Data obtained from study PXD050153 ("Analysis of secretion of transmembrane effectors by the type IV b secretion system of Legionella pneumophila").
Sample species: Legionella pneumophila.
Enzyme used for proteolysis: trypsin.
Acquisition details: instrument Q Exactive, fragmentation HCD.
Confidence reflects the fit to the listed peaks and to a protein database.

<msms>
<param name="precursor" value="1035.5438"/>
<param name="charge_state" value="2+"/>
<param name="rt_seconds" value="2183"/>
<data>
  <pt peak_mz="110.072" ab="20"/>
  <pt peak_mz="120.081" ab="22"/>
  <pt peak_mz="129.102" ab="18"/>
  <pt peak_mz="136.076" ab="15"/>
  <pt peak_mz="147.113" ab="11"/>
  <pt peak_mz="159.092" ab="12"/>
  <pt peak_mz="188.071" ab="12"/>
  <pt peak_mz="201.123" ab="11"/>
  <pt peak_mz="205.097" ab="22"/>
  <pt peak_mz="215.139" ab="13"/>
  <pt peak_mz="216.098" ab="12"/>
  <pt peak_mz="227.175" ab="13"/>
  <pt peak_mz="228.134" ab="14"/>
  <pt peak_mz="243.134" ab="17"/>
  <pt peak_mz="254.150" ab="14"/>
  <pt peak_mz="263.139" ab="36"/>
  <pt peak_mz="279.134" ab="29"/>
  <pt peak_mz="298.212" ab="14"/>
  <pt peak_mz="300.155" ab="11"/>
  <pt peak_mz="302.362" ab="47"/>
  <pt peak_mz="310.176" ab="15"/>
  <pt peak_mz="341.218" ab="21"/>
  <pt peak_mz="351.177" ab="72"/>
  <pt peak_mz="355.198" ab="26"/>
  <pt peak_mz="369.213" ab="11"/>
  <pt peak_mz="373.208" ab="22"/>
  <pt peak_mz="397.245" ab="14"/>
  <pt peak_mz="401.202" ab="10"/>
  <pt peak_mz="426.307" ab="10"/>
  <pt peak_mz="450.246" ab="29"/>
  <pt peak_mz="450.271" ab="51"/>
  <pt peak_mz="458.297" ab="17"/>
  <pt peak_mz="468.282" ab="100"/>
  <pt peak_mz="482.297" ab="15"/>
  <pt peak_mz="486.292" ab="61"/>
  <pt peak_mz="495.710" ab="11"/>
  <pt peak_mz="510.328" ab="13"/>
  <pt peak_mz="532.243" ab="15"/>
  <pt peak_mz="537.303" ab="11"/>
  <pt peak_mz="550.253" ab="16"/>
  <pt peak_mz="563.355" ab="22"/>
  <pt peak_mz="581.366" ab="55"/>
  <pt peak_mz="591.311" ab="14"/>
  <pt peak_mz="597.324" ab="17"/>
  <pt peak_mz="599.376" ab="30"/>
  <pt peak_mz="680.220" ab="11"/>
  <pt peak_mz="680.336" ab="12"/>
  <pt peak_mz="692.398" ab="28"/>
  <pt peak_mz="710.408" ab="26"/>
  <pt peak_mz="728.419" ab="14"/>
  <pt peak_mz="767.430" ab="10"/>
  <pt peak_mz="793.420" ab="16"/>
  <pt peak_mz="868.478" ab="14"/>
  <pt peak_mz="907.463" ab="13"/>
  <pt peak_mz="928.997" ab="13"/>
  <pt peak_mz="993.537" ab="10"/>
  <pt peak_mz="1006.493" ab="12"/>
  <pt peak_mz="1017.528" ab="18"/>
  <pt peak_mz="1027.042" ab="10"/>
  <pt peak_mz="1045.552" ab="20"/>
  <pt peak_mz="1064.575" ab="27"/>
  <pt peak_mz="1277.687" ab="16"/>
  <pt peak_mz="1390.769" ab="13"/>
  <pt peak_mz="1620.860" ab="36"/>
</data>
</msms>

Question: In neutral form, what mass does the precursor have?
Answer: Subtract 1.00728 from the m/z and multiply the result by 2: 2069.073 Da.

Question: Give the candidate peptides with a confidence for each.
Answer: VNHVTELNVANTLQNIYK 90%

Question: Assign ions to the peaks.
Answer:
ion	m/z
b3	351.177
y14	1620.860
b4	450.246
y9	1064.575
imm. H	110.072
y1-H2O	129.102
y11	1277.687
b7	793.420
y2	310.176
imm. Y	136.076
y12	1390.769
b8	907.463
y16 2+	928.997
b6	680.336
y4	537.303
y1	147.113
y8	993.537
precursor-NH3 2+	1027.042

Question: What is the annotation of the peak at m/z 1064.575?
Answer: Peak m/z 1064.575 -> y9: the last 9 residues (ANTLQNIYK), charge 1+.

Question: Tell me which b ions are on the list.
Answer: b3, b4, b6, b7 and b8.